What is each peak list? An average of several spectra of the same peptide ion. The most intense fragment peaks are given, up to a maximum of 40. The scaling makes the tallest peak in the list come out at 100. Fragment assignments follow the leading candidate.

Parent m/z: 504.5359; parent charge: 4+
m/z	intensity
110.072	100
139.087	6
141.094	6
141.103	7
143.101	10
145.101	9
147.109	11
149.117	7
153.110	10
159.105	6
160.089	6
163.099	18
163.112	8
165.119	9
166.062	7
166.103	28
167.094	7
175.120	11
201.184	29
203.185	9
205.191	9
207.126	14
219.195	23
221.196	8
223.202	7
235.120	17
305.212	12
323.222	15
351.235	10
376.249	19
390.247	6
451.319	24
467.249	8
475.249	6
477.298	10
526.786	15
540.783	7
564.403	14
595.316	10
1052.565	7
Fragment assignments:
ion	m/z
y1	451.319
y2	564.403
y3++	351.235
b5++	467.249
b6++	540.783
imm(H)	110.072
tag ion	305.212
Rank 1: (+304.21)-TRPC(+57.02)NFHPHLK(+304.21) - near certain
Theoretical neutral mass: 2014.1144 Da
Bonds covered: 5 of 10
Species: Escherichia coli

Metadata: The biological source of the sample is Escherichia coli. The fragments were produced by HCD.